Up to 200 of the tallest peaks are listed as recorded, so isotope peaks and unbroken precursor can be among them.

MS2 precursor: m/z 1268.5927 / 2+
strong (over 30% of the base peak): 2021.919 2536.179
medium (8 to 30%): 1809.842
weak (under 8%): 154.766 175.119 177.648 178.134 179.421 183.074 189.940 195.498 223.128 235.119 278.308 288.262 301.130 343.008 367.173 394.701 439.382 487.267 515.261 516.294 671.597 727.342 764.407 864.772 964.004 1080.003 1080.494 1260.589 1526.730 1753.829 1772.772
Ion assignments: y1 175.119; a4 487.267; b4 515.261; y4 516.294; b6 727.342; y6 764.407; y19++ 1080.003; y13 1526.730; b16 1772.772; y16 1809.842; y18 2021.919; precursor 2536.179
Top candidate: ITYHPDGPEGQAYEVDFTPPFR
How sure: 0.90
Mods: none
Calculated mass: 2535.1707 Da
Error: +0.1 ppm
Cleavages seen: 7 of 21
Protein match: Lysine--tRNA ligase (Kars1, Q99MN1)
Protein positions: 369-390

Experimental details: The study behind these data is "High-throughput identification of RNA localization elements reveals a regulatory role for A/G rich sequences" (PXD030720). Sample species: Mus musculus. Sample details: material: RNA pull-down eluate from differentiated neuronal cell lysate; extract: desthiobiotinylated RNA affinity purification. The sample was digested using trypsin. Spectra were acquired on Q Exactive HF. Note that fragments of known charge are reported as if singly charged.